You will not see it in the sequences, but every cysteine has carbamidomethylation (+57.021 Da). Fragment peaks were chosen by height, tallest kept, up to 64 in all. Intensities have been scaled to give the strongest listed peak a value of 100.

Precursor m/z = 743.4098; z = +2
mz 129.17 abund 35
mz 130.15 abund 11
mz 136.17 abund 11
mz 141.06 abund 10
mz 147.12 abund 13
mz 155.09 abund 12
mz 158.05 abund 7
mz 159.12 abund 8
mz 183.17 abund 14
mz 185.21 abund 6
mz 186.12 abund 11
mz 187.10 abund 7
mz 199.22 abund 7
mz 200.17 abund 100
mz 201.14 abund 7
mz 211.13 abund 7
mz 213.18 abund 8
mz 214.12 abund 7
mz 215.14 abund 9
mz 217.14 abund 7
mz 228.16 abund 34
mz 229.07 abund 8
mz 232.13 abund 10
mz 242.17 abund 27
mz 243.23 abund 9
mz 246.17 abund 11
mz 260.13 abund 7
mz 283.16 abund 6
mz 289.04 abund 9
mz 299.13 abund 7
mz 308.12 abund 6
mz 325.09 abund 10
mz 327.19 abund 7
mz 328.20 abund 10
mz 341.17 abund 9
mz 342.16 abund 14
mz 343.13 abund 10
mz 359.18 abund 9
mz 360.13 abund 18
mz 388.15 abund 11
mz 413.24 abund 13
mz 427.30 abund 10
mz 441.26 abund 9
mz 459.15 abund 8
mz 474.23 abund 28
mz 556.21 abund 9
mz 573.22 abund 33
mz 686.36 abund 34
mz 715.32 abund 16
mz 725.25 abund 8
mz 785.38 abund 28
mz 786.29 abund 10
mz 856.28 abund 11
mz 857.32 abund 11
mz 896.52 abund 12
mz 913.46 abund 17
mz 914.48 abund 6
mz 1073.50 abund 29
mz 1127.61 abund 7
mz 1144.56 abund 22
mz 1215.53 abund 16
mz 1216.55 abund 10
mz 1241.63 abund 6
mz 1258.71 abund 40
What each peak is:
mz,ion
147.12,y1
246.17,y2
359.18,y3
474.23,y4
686.36,y6
785.38,y7
1073.50,y9
1144.56,y10
1258.71,y11
228.16,b2
342.16,b3
413.24,b4
573.22,b5
129.17,y1-18
341.17,y3-18
896.52,y8-17
1241.63,y11-17
211.13,b2-17
325.09,b3-17
556.21,b5-17
200.17,a2
913.46,b8 or y8
786.29,y7 13C
Peptide: NINACQVIVDIVK
Match confidence: 99%
Molecular formula: C64H112N18O20S
Monoisotopic mass: 1484.8021 Da
Intensity explained: 57%
Neutral mass: 1484.805 Da

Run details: The biological material was derived from Plasmodium berghei anka. Conditions of this sample: strain: ANKA; extract: anti-HA co-immunoprecipitation. Fragment m/z values are accurate only to about 0.5.